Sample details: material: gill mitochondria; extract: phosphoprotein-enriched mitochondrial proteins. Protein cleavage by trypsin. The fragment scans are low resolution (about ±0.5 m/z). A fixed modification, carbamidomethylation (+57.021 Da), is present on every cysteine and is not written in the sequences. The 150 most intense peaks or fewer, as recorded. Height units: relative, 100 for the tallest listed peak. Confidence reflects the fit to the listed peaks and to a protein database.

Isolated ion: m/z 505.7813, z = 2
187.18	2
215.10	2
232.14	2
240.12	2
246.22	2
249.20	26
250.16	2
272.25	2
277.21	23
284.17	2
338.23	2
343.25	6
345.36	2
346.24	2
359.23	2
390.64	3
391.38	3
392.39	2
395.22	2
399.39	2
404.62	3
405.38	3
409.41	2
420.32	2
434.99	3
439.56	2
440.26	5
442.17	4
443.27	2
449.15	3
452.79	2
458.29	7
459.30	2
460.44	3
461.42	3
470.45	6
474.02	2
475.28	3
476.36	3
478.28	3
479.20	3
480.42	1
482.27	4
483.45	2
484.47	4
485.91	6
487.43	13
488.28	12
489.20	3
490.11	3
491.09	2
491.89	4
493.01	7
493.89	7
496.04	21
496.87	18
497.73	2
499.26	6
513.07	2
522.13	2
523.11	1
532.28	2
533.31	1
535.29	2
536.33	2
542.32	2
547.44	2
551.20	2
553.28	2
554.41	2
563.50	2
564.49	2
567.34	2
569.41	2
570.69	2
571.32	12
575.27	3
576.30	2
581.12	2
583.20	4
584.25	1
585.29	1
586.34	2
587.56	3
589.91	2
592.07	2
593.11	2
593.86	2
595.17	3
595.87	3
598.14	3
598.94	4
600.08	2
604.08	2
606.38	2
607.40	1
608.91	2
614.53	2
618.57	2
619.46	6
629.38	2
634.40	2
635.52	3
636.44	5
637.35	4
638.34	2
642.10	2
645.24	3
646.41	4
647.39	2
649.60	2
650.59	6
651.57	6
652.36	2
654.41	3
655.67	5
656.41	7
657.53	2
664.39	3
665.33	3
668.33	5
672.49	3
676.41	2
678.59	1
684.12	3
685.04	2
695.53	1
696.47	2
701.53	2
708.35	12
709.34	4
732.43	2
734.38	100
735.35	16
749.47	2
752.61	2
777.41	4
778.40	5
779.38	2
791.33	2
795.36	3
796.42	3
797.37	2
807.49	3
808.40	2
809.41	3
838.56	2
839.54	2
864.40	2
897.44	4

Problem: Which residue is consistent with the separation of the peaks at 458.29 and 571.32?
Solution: The residue mass of leucine or isoleucine (L/I) is 113.08, which matches the gap of 113.03.

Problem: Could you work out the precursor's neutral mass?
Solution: Mass (neutral) 1009.548 Da, computed as (m/z − 1.00728) × 2.

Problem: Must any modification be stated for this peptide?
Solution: None.

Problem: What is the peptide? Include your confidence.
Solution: LYYIDPVK 99%

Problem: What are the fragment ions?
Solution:
y6+ 734.38
a2+ 249.20
b2+ 277.21
y6+ iso1 735.35
y5+ 571.32
y4+ 458.29
y3+ 343.25
b5+ 668.33
y4+ iso1 459.30